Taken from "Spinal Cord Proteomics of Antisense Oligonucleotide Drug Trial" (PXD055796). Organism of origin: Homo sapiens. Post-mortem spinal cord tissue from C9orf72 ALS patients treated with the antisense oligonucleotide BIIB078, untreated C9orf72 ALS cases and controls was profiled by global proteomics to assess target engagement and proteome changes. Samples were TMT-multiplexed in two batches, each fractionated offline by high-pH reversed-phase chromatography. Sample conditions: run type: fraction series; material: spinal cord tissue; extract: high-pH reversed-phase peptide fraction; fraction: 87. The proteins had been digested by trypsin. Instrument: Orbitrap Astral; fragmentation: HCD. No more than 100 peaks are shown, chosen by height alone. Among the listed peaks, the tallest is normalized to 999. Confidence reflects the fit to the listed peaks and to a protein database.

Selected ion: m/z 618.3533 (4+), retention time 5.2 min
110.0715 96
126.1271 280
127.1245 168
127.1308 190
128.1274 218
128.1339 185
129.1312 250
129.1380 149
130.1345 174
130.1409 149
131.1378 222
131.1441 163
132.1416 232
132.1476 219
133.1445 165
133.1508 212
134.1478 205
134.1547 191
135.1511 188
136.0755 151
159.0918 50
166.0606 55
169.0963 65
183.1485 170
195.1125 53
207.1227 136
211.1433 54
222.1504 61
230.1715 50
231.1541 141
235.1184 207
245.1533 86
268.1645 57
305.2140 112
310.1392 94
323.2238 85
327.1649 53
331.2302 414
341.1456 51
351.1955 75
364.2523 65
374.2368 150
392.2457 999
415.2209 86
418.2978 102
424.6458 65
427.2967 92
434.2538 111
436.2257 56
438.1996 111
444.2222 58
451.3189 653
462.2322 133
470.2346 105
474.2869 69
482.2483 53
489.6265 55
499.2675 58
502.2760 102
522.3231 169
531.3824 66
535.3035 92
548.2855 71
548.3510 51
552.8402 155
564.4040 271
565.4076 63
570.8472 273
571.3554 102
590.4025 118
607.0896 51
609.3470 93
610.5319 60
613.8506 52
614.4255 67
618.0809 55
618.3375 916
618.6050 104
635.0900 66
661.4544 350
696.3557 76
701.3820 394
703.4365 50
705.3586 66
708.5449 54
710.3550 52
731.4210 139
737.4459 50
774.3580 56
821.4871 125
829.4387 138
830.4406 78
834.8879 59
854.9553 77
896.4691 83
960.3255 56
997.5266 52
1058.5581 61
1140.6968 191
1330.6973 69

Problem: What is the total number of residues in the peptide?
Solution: The peptide is 18 residues long.

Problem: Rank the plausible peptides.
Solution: [+304.2071]-SPPDQPAVPHPPPSTPIK[+304.2071]
Match confidence: near certain
Other possibilities: none in contention

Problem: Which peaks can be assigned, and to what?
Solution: 110.0715 Imm-H, 126.1271 reporter ion, 127.1245 reporter ion, 127.1308 reporter ion, 128.1274 reporter ion, 128.1339 reporter ion, 129.1312 reporter ion, 129.1380 reporter ion, 130.1345 reporter ion, 130.1409 reporter ion, 131.1378 reporter ion, 131.1441 reporter ion, 132.1416 reporter ion, 132.1476 reporter ion, 133.1445 reporter ion, 133.1508 reporter ion, 134.1478 reporter ion, 134.1547 reporter ion, 135.1511 reporter ion, 169.0963 PA internal, 183.1485 PI-CO internal, 195.1125 PP internal, 207.1227 PH-CO internal, 211.1433 PI internal, 235.1184 PH internal, 268.1645 PAV internal, 305.2140 intact tag, 310.1392 PPD internal, 331.2302 y3++, 341.1456 PDQ internal, 364.2523 a1, 392.2457 b1, 438.1996 PPDQ internal, 451.3189 y1, 502.2760 PAVPH internal, 522.3231 y7++, 564.4040 y2, 565.4076 y2 M+1, 570.8472 y8++, 613.8506 p-H2O++++, 661.4544 y3, 701.3820 b4, 737.4459 y11++, 821.4871 y13++, 829.4387 b5, 830.4406 b5 M+1, 854.9553 b14++, 896.4691 b15-H2O++, 997.5266 b7, 1140.6968 y8, 1330.6973 b10

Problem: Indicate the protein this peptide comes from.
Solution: Alpha-adducin (ADD1, P35611), residues 600 to 617.

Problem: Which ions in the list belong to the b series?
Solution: b1, b4, b5, b7, b10 and b14.